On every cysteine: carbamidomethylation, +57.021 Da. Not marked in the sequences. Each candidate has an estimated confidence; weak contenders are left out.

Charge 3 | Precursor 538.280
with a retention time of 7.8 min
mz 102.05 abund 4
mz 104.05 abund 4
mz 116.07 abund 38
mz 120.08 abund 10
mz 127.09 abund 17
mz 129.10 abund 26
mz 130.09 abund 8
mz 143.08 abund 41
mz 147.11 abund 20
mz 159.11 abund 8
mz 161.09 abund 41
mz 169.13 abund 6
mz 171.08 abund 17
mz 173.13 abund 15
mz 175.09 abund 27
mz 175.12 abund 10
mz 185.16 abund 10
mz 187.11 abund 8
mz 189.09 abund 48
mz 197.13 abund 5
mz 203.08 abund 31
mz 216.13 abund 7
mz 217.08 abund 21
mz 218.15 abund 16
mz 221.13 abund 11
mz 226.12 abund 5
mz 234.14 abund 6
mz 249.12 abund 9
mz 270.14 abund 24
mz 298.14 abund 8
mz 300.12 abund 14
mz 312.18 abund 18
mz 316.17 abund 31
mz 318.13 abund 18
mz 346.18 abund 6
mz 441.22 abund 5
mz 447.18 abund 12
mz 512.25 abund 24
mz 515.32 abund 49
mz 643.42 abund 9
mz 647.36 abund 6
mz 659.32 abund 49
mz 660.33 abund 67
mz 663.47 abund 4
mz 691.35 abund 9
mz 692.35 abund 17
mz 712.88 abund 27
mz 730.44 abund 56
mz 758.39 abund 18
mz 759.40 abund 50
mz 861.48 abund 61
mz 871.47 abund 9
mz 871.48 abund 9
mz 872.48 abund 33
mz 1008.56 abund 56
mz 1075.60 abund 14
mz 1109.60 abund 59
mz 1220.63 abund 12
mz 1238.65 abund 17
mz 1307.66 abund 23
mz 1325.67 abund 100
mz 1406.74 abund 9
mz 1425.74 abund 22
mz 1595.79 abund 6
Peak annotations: 102.05 -> imm. E, 104.05 -> imm. M, 120.08 -> imm. F, 129.10 -> y1-H2O, 130.09 -> y1-NH3, 147.11 -> y1, 159.11 -> int. VS-CO, 161.09 -> a2, 171.08 -> b2-H2O, 187.11 -> int. VS, 189.09 -> b2, 216.13 -> int. SK, 217.08 -> int. SE, 218.15 -> y2, 221.13 -> int. TF-CO, 249.12 -> int. TF, 270.14 -> b3-H2O, 300.12 -> int. SET-H2O, 318.13 -> int. SET, 515.32 -> y5, 643.42 -> y6, 712.88 -> y13++, 730.44 -> y7, 861.48 -> y8, 1008.56 -> y9, 1109.60 -> y10, 1220.63 -> y11-H2O, 1238.65 -> y11, 1307.66 -> y12-H2O, 1325.67 -> y12, 1406.74 -> y13-H2O
Leading candidate: STVSETFMSKPSIAK (0.99)
Mods: none
Elemental formula: C70H117N17O24S
Monoisotopic mass: 1611.8178 Da
Share of listed intensity explained: 56%
Bond coverage: 11 of 14
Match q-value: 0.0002

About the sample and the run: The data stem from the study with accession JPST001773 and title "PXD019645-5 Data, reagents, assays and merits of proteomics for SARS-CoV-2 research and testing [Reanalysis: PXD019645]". Digestion enzyme: trypsin. MS/MS acquired on Orbitrap Fusion Lumos.